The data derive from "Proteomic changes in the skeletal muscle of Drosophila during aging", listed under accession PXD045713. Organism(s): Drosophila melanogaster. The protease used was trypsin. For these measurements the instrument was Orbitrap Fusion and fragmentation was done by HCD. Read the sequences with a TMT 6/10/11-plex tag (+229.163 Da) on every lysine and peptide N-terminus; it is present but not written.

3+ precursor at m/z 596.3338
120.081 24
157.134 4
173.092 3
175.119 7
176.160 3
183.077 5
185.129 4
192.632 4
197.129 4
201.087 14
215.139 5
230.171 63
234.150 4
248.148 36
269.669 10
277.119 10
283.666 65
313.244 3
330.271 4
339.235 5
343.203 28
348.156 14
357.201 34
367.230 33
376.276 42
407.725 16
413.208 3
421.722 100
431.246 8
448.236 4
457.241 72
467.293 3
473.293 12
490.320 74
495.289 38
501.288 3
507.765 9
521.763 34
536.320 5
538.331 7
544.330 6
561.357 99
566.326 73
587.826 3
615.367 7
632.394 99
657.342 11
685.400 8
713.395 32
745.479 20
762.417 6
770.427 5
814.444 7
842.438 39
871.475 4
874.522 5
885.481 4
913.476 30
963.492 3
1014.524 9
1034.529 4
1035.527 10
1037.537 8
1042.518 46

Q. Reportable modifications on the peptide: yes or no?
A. Modifications to report: none.

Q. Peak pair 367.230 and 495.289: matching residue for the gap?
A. Gap of 128.059 observed, consistent with residue mass 128.059 for glutamine (Q).

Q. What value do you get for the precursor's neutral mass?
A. Evaluating 3 × (m/z − 1.00728) gives 1785.980 Da.

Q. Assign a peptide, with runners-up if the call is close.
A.
1. HQAFEAEIAANK (0.99)

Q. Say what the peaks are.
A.
  120.081 immonium F
  157.134 IA-CO internal
  173.092 EA-CO internal
  183.077 EA-H2O internal
  185.129 IA internal
  201.087 EA internal
  230.171 whole tag
  248.148 b2++
  277.119 FE internal
  283.666 b3++
  339.235 a1
  348.156 AFE internal
  357.201 b4++
  367.230 b1
  376.276 y1
  413.208 b5-NH3++
  421.722 b5++
  448.236 b6-H2O++
  457.241 b6++
  467.293 a2
  473.293 y2-NH3
  490.320 y2
  495.289 b2
  521.763 b7++
  538.331 a3
  544.330 y3-NH3
  561.357 y3
  566.326 b3
  615.367 y4-NH3
  632.394 y4
  685.400 a4
  713.395 b4
  745.479 y5
  814.444 a5
  842.438 b5
  874.522 y6
  885.481 a6
  913.476 b6
  1014.524 a7
  1042.518 b7
Probable second peptide in the scan: SNPELTFR/2 at m/z 596.83, with y1 175.119, b2 431.246, y4 536.320, b4 657.342, y6 762.417, b5 770.427, b6 871.475